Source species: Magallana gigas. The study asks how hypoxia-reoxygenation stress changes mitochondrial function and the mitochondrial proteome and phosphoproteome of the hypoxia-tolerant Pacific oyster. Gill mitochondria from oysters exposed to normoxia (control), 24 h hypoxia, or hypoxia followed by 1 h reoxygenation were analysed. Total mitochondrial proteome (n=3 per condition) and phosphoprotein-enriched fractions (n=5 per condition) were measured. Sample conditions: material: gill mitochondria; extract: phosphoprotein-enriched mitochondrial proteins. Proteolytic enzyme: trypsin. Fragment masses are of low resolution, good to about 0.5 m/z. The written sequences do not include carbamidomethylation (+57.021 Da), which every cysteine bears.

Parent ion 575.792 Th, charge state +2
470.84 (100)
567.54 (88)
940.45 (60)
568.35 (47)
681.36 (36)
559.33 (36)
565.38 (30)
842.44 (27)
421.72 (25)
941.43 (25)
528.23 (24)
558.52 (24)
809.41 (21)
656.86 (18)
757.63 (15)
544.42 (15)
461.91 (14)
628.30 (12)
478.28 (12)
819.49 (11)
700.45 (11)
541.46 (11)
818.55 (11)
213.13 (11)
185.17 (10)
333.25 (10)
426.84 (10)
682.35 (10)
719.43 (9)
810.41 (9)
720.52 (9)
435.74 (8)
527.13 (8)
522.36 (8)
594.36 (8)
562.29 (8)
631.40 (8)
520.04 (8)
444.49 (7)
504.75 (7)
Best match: M(+15.99)GQVLEVSGSK
Conf.: 0.60
Fragment annotation:
- 842.44: b8-H2O
- 528.23: b5-NH3
- 818.55: y8
- 333.25: b3
- 719.43: y7
- 527.13: b5-H2O